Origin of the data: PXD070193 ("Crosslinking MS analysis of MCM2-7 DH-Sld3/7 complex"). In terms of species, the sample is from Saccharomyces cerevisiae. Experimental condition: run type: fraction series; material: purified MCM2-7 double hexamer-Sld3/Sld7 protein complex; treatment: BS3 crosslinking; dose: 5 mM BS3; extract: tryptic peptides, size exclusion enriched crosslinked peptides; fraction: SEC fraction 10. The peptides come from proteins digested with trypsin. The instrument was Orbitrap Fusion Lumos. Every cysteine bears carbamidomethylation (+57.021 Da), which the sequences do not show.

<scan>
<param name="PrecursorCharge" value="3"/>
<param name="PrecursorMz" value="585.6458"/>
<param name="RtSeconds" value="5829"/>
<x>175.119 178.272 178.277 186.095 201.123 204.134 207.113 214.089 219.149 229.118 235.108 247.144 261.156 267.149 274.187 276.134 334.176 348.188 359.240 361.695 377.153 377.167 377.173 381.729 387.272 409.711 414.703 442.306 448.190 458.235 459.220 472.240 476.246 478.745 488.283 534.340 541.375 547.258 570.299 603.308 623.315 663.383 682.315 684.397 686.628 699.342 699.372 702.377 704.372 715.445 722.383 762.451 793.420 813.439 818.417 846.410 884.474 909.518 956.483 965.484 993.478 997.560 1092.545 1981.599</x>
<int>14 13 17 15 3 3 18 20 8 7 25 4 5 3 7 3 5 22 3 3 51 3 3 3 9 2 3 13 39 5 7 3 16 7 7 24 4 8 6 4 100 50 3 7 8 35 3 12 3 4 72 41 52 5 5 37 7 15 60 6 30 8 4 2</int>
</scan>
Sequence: NRGLEEFFVEFLVR
Confidence in the match: 0.99
Modified residues: none; Calculated monoisotopic mass: 1753.9152 Da; Intensity explained: 30%; Organism: Saccharomyces cerevisiae; Order not fixed by the main ion series: N1-E5
Identified fragments: y1 (175.12); y2 (274.19); y6(2+) (381.73); y3 (387.27); b7-H2O(2+) (414.70); y4 (534.34); b5 (570.30); y5 (663.38); b6-NH3 (682.32); b6 (699.34); y6 (762.45); a7 (818.42); b7 (846.41); y7 (909.52); a8 (965.48); b8 (993.48); b9 (1092.55)